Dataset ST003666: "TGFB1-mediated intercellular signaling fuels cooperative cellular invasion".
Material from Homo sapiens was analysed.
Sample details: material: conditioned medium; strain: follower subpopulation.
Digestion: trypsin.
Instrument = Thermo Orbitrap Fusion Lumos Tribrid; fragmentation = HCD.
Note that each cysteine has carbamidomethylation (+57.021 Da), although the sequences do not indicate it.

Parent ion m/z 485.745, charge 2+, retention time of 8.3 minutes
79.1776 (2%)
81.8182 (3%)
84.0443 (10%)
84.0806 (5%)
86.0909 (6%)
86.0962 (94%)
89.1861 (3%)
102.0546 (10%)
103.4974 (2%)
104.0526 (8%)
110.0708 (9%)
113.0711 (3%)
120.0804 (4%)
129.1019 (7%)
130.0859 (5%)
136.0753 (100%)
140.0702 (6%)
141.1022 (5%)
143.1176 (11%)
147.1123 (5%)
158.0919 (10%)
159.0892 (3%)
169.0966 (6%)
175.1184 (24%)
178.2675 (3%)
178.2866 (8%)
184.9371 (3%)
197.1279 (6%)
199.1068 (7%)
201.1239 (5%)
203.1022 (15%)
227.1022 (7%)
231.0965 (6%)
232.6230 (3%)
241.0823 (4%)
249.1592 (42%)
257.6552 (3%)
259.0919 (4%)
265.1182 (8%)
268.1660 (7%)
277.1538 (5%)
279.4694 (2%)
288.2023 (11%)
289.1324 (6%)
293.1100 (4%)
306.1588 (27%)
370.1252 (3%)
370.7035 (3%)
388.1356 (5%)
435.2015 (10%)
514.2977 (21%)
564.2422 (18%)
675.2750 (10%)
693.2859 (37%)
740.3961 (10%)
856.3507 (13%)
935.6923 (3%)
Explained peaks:
175.1184  y1
288.2023  y2
514.2977  y4
257.6552  y4^2+
740.3961  y6
370.7035  y6^2+
231.0965  b2
158.0919  y1-NH3
203.1022  a2
84.0443  imm. E-H2O
86.0962  imm. L/I
102.0546  imm. E
Rank 1: TEPEPELR
Assignment confidence: 0.90
Molecular formula: C41H67N11O16
Share of listed intensity explained: 33%
Protein: Apolipoprotein E (APOE, P02649)
Organism: Homo sapiens
Peptide ends: one end was not made by the enzyme